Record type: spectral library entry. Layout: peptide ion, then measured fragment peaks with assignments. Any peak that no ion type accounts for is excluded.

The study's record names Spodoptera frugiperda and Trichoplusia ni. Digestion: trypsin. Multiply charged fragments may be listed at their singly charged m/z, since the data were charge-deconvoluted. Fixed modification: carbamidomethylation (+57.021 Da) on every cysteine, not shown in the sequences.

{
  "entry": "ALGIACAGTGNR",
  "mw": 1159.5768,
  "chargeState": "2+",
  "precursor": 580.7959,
  "peak_mz": [143.118, 157.134, 171.113, 175.119, 185.129, 232.074, 242.151, 504.252, 575.291, 735.321, 806.360, 976.470],
  "rel_int": [49, 215, 51, 41, 86, 46, 280, 142, 186, 416, 999, 385],
  "ion": ["int(LG-28)", "a2", "int(LG)", "y1", "b2", "int(AC)", "b3", "y5", "y6", "y7", "y8", "y10"]
}
Match probability: 0.99

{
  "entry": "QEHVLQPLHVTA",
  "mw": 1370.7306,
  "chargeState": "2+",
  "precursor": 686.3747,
  "peak_mz": [240.098, 258.108, 348.203, 368.195, 377.158, 378.141, 395.169, 427.228, 477.214, 494.238, 532.787, 533.281, 541.794, 557.824, 582.817, 591.321, 607.325, 637.368, 717.369, 718.352, 735.381, 878.512, 927.504, 928.490, 945.521],
  "rel_int": [634, 634, 322, 226, 306, 634, 809, 681, 213, 203, 621, 974, 756, 231, 201, 199, 538, 700, 295, 911, 999, 272, 804, 835, 614],
  "ion": ["b2-18", "b2", "int(PLH)", "b6^2", "b3-18", "b3-17", "b3", "y4", "b4-17", "b4", "b9-18^2", "b9-17^2", "b9^2", "y10^2", "b10-17^2", "b10^2", "b5", "y6", "b6-18", "b6-17", "b6", "y8", "b8-18", "b8-17", "b8"]
}
Match probability: 0.99

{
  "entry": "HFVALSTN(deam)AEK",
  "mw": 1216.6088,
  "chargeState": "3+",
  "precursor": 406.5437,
  "peak_mz": [120.081, 129.102, 130.086, 147.113, 189.087, 257.141, 258.145, 276.156, 285.136, 347.193, 366.192, 373.209, 384.203, 455.243, 462.214, 527.258, 563.277, 568.320, 650.306],
  "rel_int": [128, 774, 568, 999, 87, 162, 506, 97, 424, 152, 182, 516, 432, 808, 158, 655, 178, 134, 172],
  "ion": ["imm F", "y1-18", "y1-17", "y1", "int(ST)", "a2", "y2-18", "y2", "b2", "y3", "b3-18", "int(ALST)", "b3", "b4", "y4", "b10-18^2", "y5", "b5", "y6"]
}
Match probability: 0.99

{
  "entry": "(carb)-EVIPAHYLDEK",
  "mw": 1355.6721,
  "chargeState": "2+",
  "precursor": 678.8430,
  "peak_mz": [129.102, 130.087, 136.076, 145.061, 147.113, 173.056, 201.123, 229.118, 244.129, 258.145, 272.124, 276.154, 306.156, 385.208, 402.699, 469.221, 504.269, 529.241, 582.304, 667.327, 697.334, 804.390, 875.429, 954.468, 972.481, 1085.564],
  "rel_int": [23, 10, 27, 27, 23, 306, 23, 28, 43, 52, 401, 68, 43, 27, 25, 52, 22, 26, 64, 62, 127, 109, 66, 44, 999, 98],
  "ion": ["y1-18", "y1-17", "imm Y", "a1", "y1", "b1", "int(LD-28)", "int(LD)", "a2", "y2-18", "b2", "y2", "int(PAH)", "b3", "y6^2", "int(PAHY)", "y4", "int(HYLD)", "int(PAHYL)", "y5", "int(PAHYLD)", "y6", "y7", "y8-18", "y8", "y9"]
}
Match probability: 0.90

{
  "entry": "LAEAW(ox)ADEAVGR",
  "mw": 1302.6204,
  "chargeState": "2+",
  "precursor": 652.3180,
  "peak_mz": [157.134, 173.091, 175.119, 183.077, 185.129, 201.087, 215.112, 232.140, 272.125, 274.119, 314.171, 331.209, 385.211, 402.247, 531.289, 643.308, 646.316, 717.353, 901.419, 919.429, 972.454, 990.465, 1101.496, 1119.508, 1190.548],
  "rel_int": [224, 29, 25, 14, 375, 115, 13, 88, 88, 24, 193, 27, 69, 73, 213, 17, 329, 601, 999, 485, 92, 498, 48, 347, 135],
  "ion": ["a2", "int(AE-28)", "y1", "int(AE-18)", "b2", "int(AE)", "y2-17", "y2", "int(AEA)", "int(AW(ox))", "b3", "y3", "b4", "y4", "y5", "parent-18^2", "y6", "y7", "y8-18", "y8", "y9-18", "y9", "y10-18", "y10", "y11"]
}
Match probability: 0.90